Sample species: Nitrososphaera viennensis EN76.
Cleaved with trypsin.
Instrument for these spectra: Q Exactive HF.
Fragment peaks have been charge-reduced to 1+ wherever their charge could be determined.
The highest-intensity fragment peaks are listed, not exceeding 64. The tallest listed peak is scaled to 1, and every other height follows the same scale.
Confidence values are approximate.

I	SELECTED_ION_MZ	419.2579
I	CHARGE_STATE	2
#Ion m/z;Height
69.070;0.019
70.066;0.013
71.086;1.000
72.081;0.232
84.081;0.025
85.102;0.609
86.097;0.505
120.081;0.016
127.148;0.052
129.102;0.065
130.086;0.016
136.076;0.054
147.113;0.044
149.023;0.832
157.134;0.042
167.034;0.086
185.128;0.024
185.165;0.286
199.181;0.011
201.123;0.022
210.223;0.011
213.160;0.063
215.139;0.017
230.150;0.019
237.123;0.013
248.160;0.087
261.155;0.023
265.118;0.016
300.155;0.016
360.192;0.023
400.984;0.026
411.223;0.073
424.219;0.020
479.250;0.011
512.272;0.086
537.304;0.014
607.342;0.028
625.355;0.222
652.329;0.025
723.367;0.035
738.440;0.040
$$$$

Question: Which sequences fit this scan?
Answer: VIITYTK
Match probability: 99%
Competing matches: none

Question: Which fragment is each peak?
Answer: immonium L/I 86.097, a2 185.165, immonium V 72.081, y5 625.355, y2 248.160, y4 512.272, y3 411.223, y1-H2O 129.102, b2 213.160, immonium Y 136.076, y1 147.113, y6 738.440, y5-H2O 607.342, immonium K-NH3 84.081, y2-H2O 230.150, y1-NH3 130.086, int(ITYT) 479.250

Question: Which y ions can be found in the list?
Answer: y1, y2, y3, y4, y5 and y6.